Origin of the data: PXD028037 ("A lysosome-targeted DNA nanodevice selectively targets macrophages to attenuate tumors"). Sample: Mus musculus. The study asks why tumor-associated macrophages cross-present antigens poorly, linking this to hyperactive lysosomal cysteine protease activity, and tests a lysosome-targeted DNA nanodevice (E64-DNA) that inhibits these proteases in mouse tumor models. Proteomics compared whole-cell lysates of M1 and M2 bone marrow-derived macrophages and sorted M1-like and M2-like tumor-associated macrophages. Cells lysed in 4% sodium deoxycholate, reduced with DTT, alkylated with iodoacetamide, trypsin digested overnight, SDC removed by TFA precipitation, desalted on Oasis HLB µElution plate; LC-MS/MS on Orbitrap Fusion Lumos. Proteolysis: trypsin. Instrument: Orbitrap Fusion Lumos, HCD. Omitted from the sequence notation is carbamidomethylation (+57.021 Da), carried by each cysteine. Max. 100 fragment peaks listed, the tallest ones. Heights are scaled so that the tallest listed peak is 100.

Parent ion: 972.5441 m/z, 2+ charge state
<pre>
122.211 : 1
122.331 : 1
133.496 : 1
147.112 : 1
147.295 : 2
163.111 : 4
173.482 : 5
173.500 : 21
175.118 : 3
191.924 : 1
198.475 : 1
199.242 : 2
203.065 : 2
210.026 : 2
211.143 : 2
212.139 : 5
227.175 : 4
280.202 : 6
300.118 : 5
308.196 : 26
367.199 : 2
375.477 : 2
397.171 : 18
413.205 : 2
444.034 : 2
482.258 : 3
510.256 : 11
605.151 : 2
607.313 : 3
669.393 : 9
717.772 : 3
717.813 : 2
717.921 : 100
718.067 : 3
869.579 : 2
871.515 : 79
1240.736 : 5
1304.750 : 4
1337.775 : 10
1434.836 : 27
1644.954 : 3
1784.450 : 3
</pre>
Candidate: SDPPLPPGGQELLELLLR [0.90]
Precursor error: +0.4 ppm; Explained intensity: 80%; Bonds covered: 8 of 17; Residues whose order the peaks leave open: S1-D2, G8-E11, L12-L17
Fragment assignments: 175.118 -> y1 | 203.065 -> b2 | 211.143 -> internal-PL | 227.175 -> internal-LL | 300.118 -> b3 | 308.196 -> internal-PPL | 397.171 -> b4 | 482.258 -> a5 | 510.256 -> b5 | 607.313 -> b6 | 669.393 -> y12(2+) | 717.921 -> y13(2+) | 869.579 -> y7 | 871.515 -> y16(2+) | 1240.736 -> y11 | 1337.775 -> y12 | 1434.836 -> y13 | 1644.954 -> y15